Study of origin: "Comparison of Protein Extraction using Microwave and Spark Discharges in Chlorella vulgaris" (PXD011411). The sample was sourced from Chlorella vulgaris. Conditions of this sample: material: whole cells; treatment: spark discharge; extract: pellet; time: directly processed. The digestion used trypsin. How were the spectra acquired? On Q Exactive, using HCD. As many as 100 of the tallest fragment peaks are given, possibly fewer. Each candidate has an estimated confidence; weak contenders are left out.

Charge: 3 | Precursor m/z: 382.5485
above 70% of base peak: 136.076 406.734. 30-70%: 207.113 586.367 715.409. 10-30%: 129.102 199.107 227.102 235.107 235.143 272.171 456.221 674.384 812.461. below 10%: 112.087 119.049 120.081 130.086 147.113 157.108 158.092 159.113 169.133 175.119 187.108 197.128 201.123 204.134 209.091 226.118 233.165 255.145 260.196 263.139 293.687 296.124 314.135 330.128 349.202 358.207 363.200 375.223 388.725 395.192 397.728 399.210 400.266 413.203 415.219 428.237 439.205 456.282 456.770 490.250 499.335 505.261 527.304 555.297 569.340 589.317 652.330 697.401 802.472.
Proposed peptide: AYVPESVKPR 0.99
PTMs: none | Molecular formula: C52H84N14O15 | Calculated mass: 1144.6241 Da | Precursor mass error: -0.3 ppm | Share of listed intensity explained: 77% | Source protein: Uncharacterized protein (D9Q98_001600, A0A9D4TUM8) | Measured neutral mass: 1144.624 Da | Stretches of unproven order: A1-Y2
Interpreted peaks: immonium Y = 136.08 | y7 2+ = 406.73 | a2 = 207.11 | y5 = 586.37 | y6 = 715.41 | internal-PE-CO = 199.11 | b2 = 235.11 | internal-PE = 227.10 | y7 = 812.46 | internal-YV-CO = 235.14 | y2 = 272.17 | y3 = 400.27 | y4 = 499.34 | y1 = 175.12 | internal-PES = 314.14 | y7-H2O 2+ = 397.73 | internal-VP-CO = 169.13 | y6-H2O 2+ = 349.20 | y6 2+ = 358.21 | internal-VP = 197.13 | y5 2+ = 293.69 | y6-H2O = 697.40 | internal-PE-H2O = 209.09 | y2-NH3 = 255.15 | y5-NH3 = 569.34 | immonium R-NH3 = 112.09 | y1-H2O = 157.11 | internal-SV = 187.11 | y1-NH3 = 158.09 | internal-VPES = 413.20 | internal-PES-H2O = 296.12 | internal-SV-CO = 159.11 | internal-YV = 263.14